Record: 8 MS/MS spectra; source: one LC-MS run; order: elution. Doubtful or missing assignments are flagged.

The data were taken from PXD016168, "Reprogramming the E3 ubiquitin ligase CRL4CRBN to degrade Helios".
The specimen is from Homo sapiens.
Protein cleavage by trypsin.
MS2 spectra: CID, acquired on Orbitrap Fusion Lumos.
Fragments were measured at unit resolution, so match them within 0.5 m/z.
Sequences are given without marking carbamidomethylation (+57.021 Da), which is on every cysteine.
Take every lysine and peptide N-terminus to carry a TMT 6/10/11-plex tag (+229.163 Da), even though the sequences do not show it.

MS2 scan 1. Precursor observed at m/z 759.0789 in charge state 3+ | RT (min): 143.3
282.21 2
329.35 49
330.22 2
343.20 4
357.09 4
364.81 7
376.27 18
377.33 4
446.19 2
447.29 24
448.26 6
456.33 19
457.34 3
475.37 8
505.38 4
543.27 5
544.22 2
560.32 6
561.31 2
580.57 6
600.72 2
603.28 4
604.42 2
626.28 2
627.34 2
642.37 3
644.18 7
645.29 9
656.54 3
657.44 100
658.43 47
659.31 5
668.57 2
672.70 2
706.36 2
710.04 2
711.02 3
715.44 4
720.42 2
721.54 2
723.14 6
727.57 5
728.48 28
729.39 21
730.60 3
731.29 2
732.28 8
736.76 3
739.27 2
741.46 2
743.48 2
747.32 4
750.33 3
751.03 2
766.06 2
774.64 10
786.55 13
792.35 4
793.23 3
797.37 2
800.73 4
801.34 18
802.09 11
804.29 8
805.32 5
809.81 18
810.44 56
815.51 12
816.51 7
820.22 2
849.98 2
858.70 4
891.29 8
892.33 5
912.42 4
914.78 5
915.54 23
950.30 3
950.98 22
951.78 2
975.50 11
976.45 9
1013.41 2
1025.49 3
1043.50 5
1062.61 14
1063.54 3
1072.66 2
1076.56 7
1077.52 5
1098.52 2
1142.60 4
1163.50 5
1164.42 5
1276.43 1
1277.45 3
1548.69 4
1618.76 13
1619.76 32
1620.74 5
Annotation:
y4	657.44
y4^2	329.35
y4 M+1	658.43
y5	728.48
y2	447.29
b16^2	950.98
b2	456.33
y1	376.27
b13-H2O^2 or b13-NH3^2	801.34
b13	1618.76
b12^2	774.64
y5^2	364.81
y3	560.32
y2 M+1	448.26
b1	343.20
y1 M+1	377.33
b9-H2O	1142.60
b2 M+1	457.34
y3 M+1	561.31
Proposed sequence: IISN[-17.0265]ASCTTNCLAPLAK
Estimated probability: 0.55
Close rivals: IISNASCTTN[-17.0265]CLAPLAK, probability 0.15
Same sequence; the site is what is uncertain.

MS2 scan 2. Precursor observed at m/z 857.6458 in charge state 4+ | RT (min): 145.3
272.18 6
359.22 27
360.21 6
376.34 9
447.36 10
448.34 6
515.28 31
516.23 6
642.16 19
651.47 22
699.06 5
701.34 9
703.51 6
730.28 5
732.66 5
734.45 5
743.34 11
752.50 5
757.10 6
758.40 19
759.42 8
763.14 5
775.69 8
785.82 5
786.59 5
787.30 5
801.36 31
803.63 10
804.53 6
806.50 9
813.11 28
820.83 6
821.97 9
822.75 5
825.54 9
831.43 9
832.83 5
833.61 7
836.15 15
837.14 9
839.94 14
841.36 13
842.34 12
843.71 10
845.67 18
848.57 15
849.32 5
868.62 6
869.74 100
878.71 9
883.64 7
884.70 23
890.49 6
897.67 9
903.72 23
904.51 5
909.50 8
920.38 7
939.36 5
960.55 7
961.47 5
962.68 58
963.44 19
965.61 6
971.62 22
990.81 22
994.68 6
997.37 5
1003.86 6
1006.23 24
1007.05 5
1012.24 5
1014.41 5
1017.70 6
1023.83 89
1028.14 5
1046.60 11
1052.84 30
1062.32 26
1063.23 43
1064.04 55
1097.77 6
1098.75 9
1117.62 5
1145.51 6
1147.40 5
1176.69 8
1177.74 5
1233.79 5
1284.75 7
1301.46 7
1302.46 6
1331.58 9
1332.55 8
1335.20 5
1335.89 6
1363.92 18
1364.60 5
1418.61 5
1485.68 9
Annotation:
b13^2	869.74
y27^3	1023.83
b14^2	962.68
b16^2	1063.23
y5	515.28
b12^2	813.11
y3	359.22
b15^2	1006.23
y12^2	651.47
y7	758.40
y15^2	845.67
b22^2 or y24-H2O^2	1363.92
y8-H2O	841.36
y14-H2O^2	743.34
y6	701.34
y7 M+1	759.42
b18^2	1176.69
y9	960.55
y5 M+1	516.23
y2	272.18
y3 M+1	360.21
y14^2	752.50
y9 M+1	961.47
b21^2	1335.20
Proposed sequence: QEVPHDGPM[+15.9949]CDLLWSDPEDTTGWGVSPR via the M+1 peak
Estimated probability: 0.95
Elemental formula: C145[13C]4H221N38[15N]O50S2
Matched intensity: 44%
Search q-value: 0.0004
Residues whose order the peaks leave open: E2-L12, P17-E18, G24-V25, P27-R28

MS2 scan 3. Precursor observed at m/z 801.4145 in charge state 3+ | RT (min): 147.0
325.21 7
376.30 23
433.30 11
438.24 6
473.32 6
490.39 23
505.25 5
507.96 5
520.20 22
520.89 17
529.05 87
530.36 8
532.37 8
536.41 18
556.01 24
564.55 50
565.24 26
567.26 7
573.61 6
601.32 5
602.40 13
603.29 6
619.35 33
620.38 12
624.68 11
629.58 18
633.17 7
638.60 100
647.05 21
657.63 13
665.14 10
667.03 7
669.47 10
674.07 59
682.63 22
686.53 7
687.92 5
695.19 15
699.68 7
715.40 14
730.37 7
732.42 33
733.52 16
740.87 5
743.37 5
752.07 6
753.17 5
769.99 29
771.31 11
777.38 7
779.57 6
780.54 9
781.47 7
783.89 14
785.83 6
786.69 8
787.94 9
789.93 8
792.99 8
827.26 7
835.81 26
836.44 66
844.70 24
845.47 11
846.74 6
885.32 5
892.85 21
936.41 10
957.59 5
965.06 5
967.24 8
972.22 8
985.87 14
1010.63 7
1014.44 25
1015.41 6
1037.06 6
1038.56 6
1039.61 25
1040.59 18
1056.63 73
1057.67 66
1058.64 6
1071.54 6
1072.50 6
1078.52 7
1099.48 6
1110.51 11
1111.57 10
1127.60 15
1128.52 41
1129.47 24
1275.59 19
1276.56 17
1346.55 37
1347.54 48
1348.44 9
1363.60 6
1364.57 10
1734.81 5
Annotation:
b11^2	638.60
y7^2	529.05
y7	1056.63
b12^2	674.07
b10	1128.52
b12	1346.55
y3	619.35
y4	732.42
b10^2	565.24
b15^2	835.81
b8	1014.44
y7-NH3	1039.61
b10 M+1	1129.47
y2	490.39
y1	376.30
b16^2	892.85
b11	1275.59
b9^2	536.41
y7-NH3 M+1	1040.59
b11 M+1	1276.56
y4 M+1	733.52
y8	1127.60
y11^2	695.19
y4-NH3	715.40
y3-NH3	602.40
y3 M+1	620.38
b10-H2O	1110.51
b14^2	779.57
b8 M+1	1015.41
y7-H2O	1038.56
y3-NH3 M+1	603.29
y2-NH3	473.32
b9	1071.54
b7	885.32
y3-H2O	601.32
Proposed sequence: DATN[-17.0265]VGDEGGFAPNILENK
Estimated probability: 0.60

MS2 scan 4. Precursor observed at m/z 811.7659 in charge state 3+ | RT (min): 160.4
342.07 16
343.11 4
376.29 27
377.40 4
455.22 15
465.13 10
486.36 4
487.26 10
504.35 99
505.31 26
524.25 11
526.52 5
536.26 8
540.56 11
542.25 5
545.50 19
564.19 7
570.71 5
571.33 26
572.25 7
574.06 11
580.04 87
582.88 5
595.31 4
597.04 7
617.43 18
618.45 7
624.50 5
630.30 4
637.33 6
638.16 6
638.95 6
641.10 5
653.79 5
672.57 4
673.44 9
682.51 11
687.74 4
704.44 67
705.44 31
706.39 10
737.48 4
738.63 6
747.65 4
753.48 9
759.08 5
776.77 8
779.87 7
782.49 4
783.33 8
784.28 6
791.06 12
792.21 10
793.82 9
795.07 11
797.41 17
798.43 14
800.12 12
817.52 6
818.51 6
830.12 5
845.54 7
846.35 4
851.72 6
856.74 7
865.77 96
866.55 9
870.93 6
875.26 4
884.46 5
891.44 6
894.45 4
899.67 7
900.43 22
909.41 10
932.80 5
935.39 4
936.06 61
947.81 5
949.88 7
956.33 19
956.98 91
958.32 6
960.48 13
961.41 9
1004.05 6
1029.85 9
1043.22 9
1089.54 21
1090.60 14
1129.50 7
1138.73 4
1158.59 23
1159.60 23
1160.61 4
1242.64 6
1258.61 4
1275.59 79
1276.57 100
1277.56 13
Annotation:
y2	504.35
b13^2	865.77
y8^2	580.04
b9	1275.59
y4	704.44
y4 M+1	705.44
y1	376.29
y2 M+1	505.31
b3	571.33
y8	1158.59
b7	1089.54
y3	617.43
b5	797.41
b7 M+1	1090.60
b6	960.48
b8^2	574.06
y2-NH3	487.26
b14^2	909.41
b6 M+1	961.41
b3 M+1	572.25
y3 M+1	618.45
y5	817.52
y11^2	737.48
b9-NH3	1258.61
y1 M+1	377.40
Proposed sequence: IDLPEYQ[+0.9840]GEPDEISIQK
Estimated probability: 0.95
Elemental formula: C103[13C]8H175N21[15N]2O37
Matched intensity: 47%
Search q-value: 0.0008
Residues whose order the peaks leave open: I1-L3, P4-E5, P10-E12

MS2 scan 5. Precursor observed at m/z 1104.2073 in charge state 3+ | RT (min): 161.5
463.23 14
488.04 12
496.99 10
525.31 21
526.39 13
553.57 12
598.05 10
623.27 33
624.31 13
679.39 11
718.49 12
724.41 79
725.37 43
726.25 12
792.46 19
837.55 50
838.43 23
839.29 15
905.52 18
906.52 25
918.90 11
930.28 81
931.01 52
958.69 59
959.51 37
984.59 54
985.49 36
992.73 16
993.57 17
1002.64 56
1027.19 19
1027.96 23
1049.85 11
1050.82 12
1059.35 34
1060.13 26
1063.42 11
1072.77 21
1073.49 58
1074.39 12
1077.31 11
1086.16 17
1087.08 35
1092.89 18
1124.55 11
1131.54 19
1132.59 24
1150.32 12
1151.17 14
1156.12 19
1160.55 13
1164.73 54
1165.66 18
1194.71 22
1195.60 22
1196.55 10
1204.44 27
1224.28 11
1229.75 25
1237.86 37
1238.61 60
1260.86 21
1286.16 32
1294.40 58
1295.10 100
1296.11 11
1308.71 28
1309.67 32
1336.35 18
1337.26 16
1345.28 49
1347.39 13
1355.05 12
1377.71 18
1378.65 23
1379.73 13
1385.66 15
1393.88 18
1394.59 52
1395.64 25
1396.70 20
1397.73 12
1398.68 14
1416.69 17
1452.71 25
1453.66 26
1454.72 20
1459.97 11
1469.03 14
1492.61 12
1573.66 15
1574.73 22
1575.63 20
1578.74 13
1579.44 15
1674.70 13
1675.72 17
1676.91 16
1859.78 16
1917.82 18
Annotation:
y14^2	930.28
y4	724.41
y15^2	958.69
b23^2	1294.40
y6	984.59
y5	837.55
y23^2	1345.28
y4 M+1	725.37
b22^2	1237.86
y6 M+1	985.49
y17^2	1059.35
y3	623.27
b11	1308.71
b13 M+1	1453.66
b13	1452.71
y5 M+1	838.43
b10	1194.71
b3	525.31
y7	1131.54
b6	792.46
b12-H2O	1377.71
y24^2	1393.88
b7	905.52
y9-NH3	1385.66
y11	1573.66
y2	463.23
y19-H2O^2	1151.17
y3 M+1	624.31
y12	1674.70
b5	679.39
b8^2	496.99
b10^2	598.05
Proposed sequence: HSAPGLLSMANSGPSTNGCQ[-17.0265]FFITCSK
Estimated probability: 0.40
Close rivals: HSAPGLLSMANSGPSTN[-17.0265]GCQFFITCSK, probability 0.30
Same sequence; the site is what is uncertain.

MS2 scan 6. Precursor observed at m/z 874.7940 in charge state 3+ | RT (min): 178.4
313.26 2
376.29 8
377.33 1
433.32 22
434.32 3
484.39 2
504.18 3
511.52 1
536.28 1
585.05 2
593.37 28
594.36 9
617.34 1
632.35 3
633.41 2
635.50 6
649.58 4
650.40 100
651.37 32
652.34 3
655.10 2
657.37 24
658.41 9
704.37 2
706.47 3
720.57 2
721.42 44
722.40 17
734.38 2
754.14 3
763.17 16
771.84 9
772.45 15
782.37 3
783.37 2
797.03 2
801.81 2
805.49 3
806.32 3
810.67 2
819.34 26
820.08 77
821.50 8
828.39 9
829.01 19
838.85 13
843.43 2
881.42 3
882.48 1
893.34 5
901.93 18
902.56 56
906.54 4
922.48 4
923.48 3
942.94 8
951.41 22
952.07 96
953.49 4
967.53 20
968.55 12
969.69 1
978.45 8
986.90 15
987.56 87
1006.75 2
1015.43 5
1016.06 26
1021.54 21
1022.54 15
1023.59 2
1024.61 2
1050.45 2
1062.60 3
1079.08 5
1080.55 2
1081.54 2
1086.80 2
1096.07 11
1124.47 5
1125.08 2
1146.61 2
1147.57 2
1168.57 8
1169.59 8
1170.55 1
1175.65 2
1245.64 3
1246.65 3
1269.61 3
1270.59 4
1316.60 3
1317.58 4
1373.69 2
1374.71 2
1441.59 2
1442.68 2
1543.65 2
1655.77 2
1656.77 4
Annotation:
y4	650.40
y5	721.42
y4 M+1	651.37
y3	593.37
b5	657.37
y2	433.32
b17^2	951.41
b9	1021.54
y7	967.53
b16^2	901.93
y5 M+1	722.40
b14-H2O^2	763.17
b9 M+1	1022.54
b18^2	986.90
y7 M+1	968.55
b14^2	771.84
b15^2	828.39
y3 M+1	594.36
b5 M+1	658.41
y1	376.29
b10	1168.57
b11^2	635.50
b8	922.48
y2 M+1	434.32
b11	1269.61
b8 M+1	923.48
y4-H2O	632.35
y8-H2O	1062.60
b15	1655.77
y1 M+1	377.33
Proposed sequence: PGGSEPPAVFTGDTLFVAGCGK
Estimated probability: 0.99
Elemental formula: C112[13C]8H186N26[15N]2O35S
Matched intensity: 45%
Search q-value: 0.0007
Residues whose order the peaks leave open: P1-E5, P6-A8, G12-T14

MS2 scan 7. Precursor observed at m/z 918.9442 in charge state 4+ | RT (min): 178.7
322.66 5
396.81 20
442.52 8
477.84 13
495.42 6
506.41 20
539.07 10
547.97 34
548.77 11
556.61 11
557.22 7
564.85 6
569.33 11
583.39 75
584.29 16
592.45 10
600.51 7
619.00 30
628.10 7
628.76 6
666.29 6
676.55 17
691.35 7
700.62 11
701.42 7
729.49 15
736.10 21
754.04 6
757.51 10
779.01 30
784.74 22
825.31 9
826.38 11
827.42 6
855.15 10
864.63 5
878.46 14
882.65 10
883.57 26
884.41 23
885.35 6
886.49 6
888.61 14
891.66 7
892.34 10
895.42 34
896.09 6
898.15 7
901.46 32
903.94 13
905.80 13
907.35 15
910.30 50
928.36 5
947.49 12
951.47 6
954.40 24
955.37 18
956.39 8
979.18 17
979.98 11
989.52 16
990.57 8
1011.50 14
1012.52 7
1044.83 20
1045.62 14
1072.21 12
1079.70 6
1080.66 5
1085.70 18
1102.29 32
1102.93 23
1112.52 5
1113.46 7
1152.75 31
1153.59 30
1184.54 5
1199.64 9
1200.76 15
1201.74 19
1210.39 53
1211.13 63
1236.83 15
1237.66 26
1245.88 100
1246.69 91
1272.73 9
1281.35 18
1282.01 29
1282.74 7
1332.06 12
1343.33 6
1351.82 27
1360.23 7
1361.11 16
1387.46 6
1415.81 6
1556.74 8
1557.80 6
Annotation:
y23^2	1245.88
y22^2	1210.39
y20^2	1102.29
y21^2	1152.75
b5	883.57
b6	954.40
y19^2	1044.83
b2	506.41
b6 M+1	955.37
y24^2 or b22^2	1281.35
y18^2	979.18
y23-H2O^2 or b10-H2O	1236.83
y26^3	907.35
y16^2	878.46
b7	1011.50
y25^2	1332.06
b4	826.38
y7	757.51
y26^2	1360.23
b7 M+1	1012.52
b4 M+1	827.42
b3	666.29
Proposed sequence: IYCCGAGTAADTDMTTQLISSNLELHSLSTGR
Estimated probability: 0.98
Elemental formula: C149[13C]4H251N42[15N]O55S3
Matched intensity: 28%
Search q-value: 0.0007
Residues whose order the peaks leave open: I1-Y2, T8-A9, Q17-L25, H26-R32

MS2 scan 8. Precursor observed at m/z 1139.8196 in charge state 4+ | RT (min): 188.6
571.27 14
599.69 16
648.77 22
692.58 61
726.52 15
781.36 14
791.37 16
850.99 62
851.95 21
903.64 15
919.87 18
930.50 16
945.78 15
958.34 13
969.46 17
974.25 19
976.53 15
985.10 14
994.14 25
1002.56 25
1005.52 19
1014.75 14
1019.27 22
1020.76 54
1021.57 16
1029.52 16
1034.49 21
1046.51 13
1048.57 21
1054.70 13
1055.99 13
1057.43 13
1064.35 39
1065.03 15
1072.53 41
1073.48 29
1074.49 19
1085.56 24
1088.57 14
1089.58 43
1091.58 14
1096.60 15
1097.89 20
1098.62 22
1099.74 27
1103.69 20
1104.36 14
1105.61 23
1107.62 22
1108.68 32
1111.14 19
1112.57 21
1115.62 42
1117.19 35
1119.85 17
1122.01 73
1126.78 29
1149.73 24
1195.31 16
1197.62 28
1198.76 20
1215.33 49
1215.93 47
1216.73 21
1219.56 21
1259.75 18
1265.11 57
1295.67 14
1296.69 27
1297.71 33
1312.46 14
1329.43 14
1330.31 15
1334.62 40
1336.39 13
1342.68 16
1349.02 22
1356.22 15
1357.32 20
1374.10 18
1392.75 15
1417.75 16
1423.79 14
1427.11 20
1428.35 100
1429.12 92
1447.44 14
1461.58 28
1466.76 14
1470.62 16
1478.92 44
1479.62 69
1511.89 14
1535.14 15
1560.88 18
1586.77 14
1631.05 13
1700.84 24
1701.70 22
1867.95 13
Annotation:
y26^2	1428.35
b14^2	850.99
b11^2	692.58
y19^2	1020.76
y22^2	1215.33
y27^2	1478.92
y10	1072.53
y12	1334.62
y10 M+1	1073.48
b9	1197.62
b10	1296.69
b14	1700.84
b14 M+1	1701.70
b8	1098.62
y11	1219.56
b9 M+1	1198.76
y24^2	1329.43
y29^2	1586.77
b3	571.27
Proposed sequence: VLEPSETLVVSSETPTEVYPEPSTSTTMDFPESSAIEALR via the M+1 peak
Estimated probability: 0.90
Elemental formula: C196[13C]4H317N44[15N]O73S
Matched intensity: 28%
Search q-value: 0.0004
Residues whose order the peaks leave open: V1-E3, P4-L8, S12-E13, P15-T16, E17-V18, Y19-E21, P22-M28, P31-R40